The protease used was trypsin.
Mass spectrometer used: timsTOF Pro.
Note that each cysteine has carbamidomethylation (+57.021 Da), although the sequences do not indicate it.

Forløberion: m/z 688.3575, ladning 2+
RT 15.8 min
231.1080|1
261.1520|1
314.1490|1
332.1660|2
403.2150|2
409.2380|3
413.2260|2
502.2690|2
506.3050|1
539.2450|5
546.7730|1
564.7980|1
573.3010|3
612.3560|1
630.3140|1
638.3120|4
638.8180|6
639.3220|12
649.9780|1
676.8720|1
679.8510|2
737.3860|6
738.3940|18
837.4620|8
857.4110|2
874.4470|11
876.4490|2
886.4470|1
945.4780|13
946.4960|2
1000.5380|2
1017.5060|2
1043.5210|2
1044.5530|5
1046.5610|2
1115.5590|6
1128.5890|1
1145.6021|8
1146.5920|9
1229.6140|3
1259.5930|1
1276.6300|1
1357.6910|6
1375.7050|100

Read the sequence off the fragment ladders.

A precursor at m/z 688.3575 with charge 2+ means a neutral mass of 1374.700 Da.

y series read C-terminus first; origin at water plus a proton (19.018):
y2 261.1520: +242.1342 = possibly E + L/I, or K + N (order not shown)
y4 539.2450: +278.0930 = possibly D + Y, or F + M, or M + M(+15.99) (order not shown)
y5 638.3120: +99.0670 = V
y6 737.3860: +99.0740 = V
y7 874.4470: +137.0610 = H
y8 945.4780: +71.0310 = A
y9 1044.5530: +99.0750 = V
y10 1145.6021: +101.0491 = T
y11 1276.6300: +131.0279 = M
Final y -> MH+: 99.08 = V

We read the b series from the N-terminus, starting from a proton (1.007):
b ion 332.1660: +331.1587 = a gap (residues unknown)
b ion 502.2690: +170.1030 = possibly A + V, or G + L/I (order not shown)
b ion 639.3220: +137.0530 = H
b ion 738.3940: +99.0720 = V
b ion 837.4620: +99.0680 = V
b ion 1000.5380: +163.0760 = Y
b ion 1115.5590: +115.0210 = D
b ion 1229.6140: +114.0550 = N
From the final b ion to the full peptide (MH+, water subtracted): 128.08 = K

The assignment is VMTVAHVVYDNK, and calculation gives its mass as 1374.697 Da.

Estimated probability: 99%
Identified fragments: 261.1520 [y2], 539.2450 [y4], 638.3120 [y5], 737.3860 [y6], 874.4470 [y7], 945.4780 [y8], 1044.5530 [y9], 1145.6021 [y10], 573.3010 [y10 2+], 1276.6300 [y11], 638.8180 [y11 2+], 332.1660 [b3], 502.2690 [b5], 639.3220 [b6], 738.3940 [b7], 837.4620 [b8], 1000.5380 [b9], 1115.5590 [b10], 1229.6140 [b11], 857.4110 [y7-NH3], 1128.5890 [y10-NH3], 564.7980 [y10-NH3 2+], 1259.5930 [y11-NH3], 630.3140 [y11-NH3 2+], 314.1490 [b3-H2O], 413.2260 [b4-H2O], 679.8510 [p-NH3 2+], 1375.7050 [p]